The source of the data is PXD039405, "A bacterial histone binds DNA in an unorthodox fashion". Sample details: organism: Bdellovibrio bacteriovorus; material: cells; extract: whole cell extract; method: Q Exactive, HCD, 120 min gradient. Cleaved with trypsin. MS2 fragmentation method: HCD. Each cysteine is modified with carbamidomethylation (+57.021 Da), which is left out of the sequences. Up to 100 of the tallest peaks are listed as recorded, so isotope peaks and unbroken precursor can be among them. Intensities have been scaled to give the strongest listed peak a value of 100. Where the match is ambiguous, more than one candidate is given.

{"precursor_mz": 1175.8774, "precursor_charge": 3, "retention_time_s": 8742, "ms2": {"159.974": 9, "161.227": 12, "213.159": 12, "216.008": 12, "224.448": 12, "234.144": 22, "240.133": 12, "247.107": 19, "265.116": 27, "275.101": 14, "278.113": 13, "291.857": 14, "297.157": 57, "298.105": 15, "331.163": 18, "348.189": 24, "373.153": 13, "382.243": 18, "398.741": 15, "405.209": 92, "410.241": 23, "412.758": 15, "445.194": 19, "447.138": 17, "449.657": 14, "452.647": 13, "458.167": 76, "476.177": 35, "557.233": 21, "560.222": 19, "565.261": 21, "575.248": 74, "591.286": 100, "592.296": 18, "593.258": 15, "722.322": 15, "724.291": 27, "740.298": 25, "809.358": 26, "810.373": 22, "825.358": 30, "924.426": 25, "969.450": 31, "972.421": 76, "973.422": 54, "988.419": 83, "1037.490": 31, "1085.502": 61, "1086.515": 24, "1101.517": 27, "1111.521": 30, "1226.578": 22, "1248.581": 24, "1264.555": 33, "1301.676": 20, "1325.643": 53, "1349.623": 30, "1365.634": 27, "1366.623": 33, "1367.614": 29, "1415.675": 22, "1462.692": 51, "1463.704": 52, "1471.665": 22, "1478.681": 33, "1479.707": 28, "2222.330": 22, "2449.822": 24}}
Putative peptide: EYNSVM(ox)PAQILSDEDAANVLTYIYSMWGNSK, probability 90%
Modifications: oxidation on M6
Molecular formula: C155H233N37O53S2
Calculated mass: 3524.6116 Da
Error: -0.3 ppm
Backbone bonds with an ion: 13 of 30
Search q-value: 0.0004
Measured neutral mass: 3524.610 Da
Order taken from the database: E1-V5, P7-S12, D13-V19, L20-T21, S30-K31
Matched peaks: y2 = 234.144, a2 = 265.116, b2-H2O = 275.101, int(PAQ) = 297.157, y3-NH3 = 331.163, y3 = 348.189, y4 = 405.209, int(PAQI) = 410.241, int(LSDE) = 445.194, int(SDED) = 447.138, b4-H2O = 476.177, a5 = 565.261, b5-H2O = 575.248, y5 = 591.286, b5 = 593.258, y6 = 722.322, b6 = 740.298, y7 = 809.358, y8 = 972.421, y8 13C = 973.422, y9 = 1085.502, y10 = 1248.581, b12 = 1349.623, y12 = 1462.692, y12 13C = 1463.704